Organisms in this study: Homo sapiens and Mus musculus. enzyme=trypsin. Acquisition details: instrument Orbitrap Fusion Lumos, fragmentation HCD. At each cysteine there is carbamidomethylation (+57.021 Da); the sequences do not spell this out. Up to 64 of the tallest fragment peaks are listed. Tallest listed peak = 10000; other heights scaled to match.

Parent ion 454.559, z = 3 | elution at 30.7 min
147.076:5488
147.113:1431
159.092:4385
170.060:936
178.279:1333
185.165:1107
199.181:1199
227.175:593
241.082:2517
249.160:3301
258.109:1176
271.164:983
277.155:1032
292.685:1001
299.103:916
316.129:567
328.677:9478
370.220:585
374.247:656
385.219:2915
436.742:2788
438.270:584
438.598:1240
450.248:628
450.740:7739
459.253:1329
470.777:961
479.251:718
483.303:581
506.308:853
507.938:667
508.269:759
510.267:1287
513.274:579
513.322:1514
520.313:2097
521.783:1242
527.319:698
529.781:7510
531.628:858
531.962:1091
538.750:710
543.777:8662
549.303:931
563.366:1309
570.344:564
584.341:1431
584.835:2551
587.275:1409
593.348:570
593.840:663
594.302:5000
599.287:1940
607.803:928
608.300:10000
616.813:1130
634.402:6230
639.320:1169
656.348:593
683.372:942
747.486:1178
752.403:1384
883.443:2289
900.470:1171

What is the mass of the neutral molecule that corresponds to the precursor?
A neutral mass of 1360.655 Da follows from (m/z − 1.00728) × 3.

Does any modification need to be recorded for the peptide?
None.

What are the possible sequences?
LRRDDIMWEQ
Est. probability: 0.99
Alternatives: nothing close

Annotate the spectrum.
y1+ 147.08 | W immonium 159.09 | y2-H2O+ 258.11 | b4++ 271.16 | int. WE 316.13 | b5++ 328.68 | b6++ 385.22 | b7++ 450.74 | b8++ 543.78 | b9++ 608.30 | b5-NH3+ 639.32 | b5+ 656.35 | b6-NH3+ 752.40 | b7-NH3+ 883.44 | b7+ 900.47

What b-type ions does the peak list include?
b4, b5, b6, b7, b8 and b9.

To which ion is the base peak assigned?
The signal at m/z 608.300 corresponds to b9++, namely the first 9 residues (LRRDDIMWE), charge 2+.